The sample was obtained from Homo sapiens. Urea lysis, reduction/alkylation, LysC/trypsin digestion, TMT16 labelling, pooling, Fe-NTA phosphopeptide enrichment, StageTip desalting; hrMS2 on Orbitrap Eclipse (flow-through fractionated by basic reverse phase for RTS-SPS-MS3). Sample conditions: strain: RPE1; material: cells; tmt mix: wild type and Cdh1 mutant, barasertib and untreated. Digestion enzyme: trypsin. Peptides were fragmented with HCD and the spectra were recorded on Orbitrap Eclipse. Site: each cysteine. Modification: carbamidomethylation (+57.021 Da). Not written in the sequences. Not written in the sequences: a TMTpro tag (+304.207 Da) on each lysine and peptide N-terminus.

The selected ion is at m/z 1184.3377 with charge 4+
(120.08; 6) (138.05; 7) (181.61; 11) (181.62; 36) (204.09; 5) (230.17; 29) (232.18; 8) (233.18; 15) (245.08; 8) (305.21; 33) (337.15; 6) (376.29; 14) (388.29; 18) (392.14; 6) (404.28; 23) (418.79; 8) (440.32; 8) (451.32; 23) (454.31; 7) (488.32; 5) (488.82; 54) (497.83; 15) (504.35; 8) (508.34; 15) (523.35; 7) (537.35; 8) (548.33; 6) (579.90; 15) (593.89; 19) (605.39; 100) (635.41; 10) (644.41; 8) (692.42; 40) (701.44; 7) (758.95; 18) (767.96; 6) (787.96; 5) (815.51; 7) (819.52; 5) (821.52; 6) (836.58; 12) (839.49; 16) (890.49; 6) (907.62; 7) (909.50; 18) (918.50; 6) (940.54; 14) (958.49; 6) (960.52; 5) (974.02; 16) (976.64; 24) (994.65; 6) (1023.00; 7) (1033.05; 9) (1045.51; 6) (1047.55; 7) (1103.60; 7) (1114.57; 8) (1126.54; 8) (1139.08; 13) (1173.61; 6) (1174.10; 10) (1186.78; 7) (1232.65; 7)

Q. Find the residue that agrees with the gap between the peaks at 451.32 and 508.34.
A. The step is 57.02; glycine (G) has residue mass 57.02 and matches it.

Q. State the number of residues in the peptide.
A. The peptide is 31 residues long.

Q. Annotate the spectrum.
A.
451.32	y1
508.34	y2
605.39	y3
692.42	y4
839.49	y5
940.54	y6
1103.60	y7
1232.65	y8
890.49	y10(2+)
1033.05	y13(2+)
404.28	b1
836.58	b2
418.79	b2(2+)
907.62	b3
454.31	b3(2+)
958.49	b12(2+)
1023.00	b13(2+)
1173.61	y16-H3PO4(2+)
976.64	b4-H3PO4
488.82	b4-H3PO4(2+)
537.35	b5-H3PO4(2+)
1186.78	b6-H3PO4
593.89	b6-H3PO4(2+)
644.41	b7-H3PO4(2+)
701.44	b8-H3PO4(2+)
758.95	b9-H3PO4(2+)
909.50	b12-H3PO4(2+)
974.02	b13-H3PO4(2+)
1047.55	b14-H3PO4(2+)
376.29	a1
245.08	int ED
392.14	int DEF
504.35	int KA
548.33	int DK
120.08	imm. F
305.21	intact tag
1174.10	y16-H3PO4(2+) isotope

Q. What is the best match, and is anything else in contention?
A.
- VKAS(+79.97)PITNDGEDEFVPS(+79.97)DGLDKDEYTFSPGK (confidence 98%)